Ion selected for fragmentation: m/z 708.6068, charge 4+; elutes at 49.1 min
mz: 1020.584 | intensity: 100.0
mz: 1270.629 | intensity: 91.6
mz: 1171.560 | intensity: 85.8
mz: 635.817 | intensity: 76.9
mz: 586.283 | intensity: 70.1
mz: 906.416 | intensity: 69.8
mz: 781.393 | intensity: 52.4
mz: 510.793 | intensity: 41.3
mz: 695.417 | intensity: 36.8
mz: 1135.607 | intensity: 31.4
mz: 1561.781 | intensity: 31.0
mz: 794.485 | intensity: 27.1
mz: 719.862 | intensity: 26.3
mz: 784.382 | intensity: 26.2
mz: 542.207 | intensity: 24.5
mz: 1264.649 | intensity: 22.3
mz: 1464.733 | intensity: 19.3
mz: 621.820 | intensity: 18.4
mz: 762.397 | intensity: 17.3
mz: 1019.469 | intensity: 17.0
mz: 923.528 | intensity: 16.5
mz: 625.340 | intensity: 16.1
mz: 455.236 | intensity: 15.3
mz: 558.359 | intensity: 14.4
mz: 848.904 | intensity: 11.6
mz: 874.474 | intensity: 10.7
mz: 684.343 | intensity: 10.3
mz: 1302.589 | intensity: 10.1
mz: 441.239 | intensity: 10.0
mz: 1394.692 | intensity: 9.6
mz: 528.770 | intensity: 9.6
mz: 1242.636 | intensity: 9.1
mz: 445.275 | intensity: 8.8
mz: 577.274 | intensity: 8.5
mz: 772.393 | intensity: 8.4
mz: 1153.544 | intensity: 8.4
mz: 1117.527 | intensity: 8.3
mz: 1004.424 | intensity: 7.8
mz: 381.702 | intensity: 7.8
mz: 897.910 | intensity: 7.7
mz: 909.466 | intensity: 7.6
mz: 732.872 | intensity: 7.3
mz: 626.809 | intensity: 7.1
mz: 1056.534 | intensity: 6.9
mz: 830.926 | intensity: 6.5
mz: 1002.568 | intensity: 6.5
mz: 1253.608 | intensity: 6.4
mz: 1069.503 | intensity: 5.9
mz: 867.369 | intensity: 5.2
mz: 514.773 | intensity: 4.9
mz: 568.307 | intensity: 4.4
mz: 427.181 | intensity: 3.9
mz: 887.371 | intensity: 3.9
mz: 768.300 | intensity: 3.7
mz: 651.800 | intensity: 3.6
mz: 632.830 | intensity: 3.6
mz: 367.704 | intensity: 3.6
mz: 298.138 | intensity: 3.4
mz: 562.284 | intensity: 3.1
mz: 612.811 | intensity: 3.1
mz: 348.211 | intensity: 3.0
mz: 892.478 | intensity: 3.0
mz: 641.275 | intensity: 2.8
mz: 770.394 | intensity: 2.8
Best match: RKPQDHFFDVPAEEDPEVHLGQLK
Probability: 0.99
Next best: none found
Formula: C127H191N35O39; Calculated monoisotopic mass: 2830.4038 Da; Intensity explained: 90%; Bond coverage: 16 of 23; Observed mass: 2830.398 Da
Peaks accounted for: 298.138 (int(PAE)), 348.211 (y6++), 381.702 (b6++), 427.181 (int(PAEE)), 445.275 (y4), 455.236 (b7++), 510.793 (y9++), 528.770 (b8++), 542.207 (int(PAEED)), 558.359 (y5), 568.307 (y10++), 577.274 (b9-H2O++), 586.283 (b9++), 625.340 (b5), 626.809 (b10-H2O++), 632.830 (y11++), 635.817 (b10++), 684.343 (b11++), 695.417 (y6), 719.862 (b12++), 732.872 (y13++), 762.397 (b6), 772.393 (y14-H2O++), 781.393 (y14++), 784.382 (b13++), 794.485 (y7), 830.926 (y15++), 848.904 (b14++), 897.910 (b15-NH3++), 906.416 (b15++), 909.466 (b7), 923.528 (y8), 1002.568 (y9-H2O), 1019.469 (b17++), 1020.584 (y9), 1056.534 (b8), 1135.607 (y10), 1153.544 (b9-H2O), 1171.560 (b9), 1242.636 (a10), 1253.608 (b10-NH3), 1264.649 (y11), 1270.629 (b10), 1464.733 (y13), 1561.781 (y14)

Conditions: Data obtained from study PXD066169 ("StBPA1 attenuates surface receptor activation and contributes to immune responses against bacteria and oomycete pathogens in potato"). This one is from Solanum tuberosum. Enzymatic digestion was performed using trypsin. The mass spectrometer was Q Exactive.